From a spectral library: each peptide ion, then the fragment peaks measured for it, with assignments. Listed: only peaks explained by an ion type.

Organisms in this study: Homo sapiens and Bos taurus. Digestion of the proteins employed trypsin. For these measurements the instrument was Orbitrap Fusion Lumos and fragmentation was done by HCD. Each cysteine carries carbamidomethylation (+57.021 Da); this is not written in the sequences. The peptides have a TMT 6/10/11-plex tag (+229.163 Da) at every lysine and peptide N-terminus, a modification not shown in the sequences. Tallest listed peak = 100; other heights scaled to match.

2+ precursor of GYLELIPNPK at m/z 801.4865
230.170   53 cleaved tag
422.260   22 a2
450.254   41 b2
473.327   100 y2
563.339   24 b3
684.423   99 y4
692.380   70 b4
805.465   73 b5
918.547   43 b6
Probability: 0.99

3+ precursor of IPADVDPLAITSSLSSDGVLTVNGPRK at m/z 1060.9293
183.149   12 internal-PL-28
211.144   11 internal-PL
230.170   100 cleaved tag
282.181   17 internal-PLA
284.124   19 internal-PAD
315.259   41 a1
326.170   4 internal-DPL
343.254   51 b1
343.728   5 y4(2+)
376.275   8 y1
395.264   4 internal-PLAI
397.207   6 internal-DPLA
498.219   26 internal-PADVD
511.343   5 b3
626.370   28 b4
635.394   7 y10(2+)
669.423   10 y4-17
686.449   23 y4
725.438   11 b5
783.466   7 y5-17
800.491   6 y5
840.464   91 b6
882.534   3 y6-17
899.561   6 y6
1000.607   4 y7
1050.600   8 b8
1113.690   7 y8
1114.689   8 y8 isotope
1121.636   14 b9
1122.640   18 y20(2+)
1234.723   5 b10
1269.780   17 y10
1471.836   6 y12
1472.837   7 y12 isotope
1558.869   9 y13
1559.872   14 y13 isotope
Probability: 0.99

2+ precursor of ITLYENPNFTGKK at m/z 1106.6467
212.102   5 internal-NP
230.170   100 cleaved tag
315.259   18 a1
343.254   28 b1
376.275   11 y1
416.306   5 a2
444.301   34 b2
529.392   8 a3
557.385   27 b3
625.388   4 y7(2+)
625.887   6 y7(2+) isotope
692.454   6 a4
720.449   17 b4
733.534   6 y2
790.555   18 y3
821.494   4 a5
849.492   13 b5
874.495   4 internal-PNFTGK
891.603   9 y4
935.539   6 a6
963.535   14 b6
1038.670   8 y5
1098.145   4 prec-17(2+)
1135.691   3 y6-17
1249.767   39 y7
1363.810   8 y8
1870.043   3 y12
1871.046   5 y12 isotope
Probability: 0.99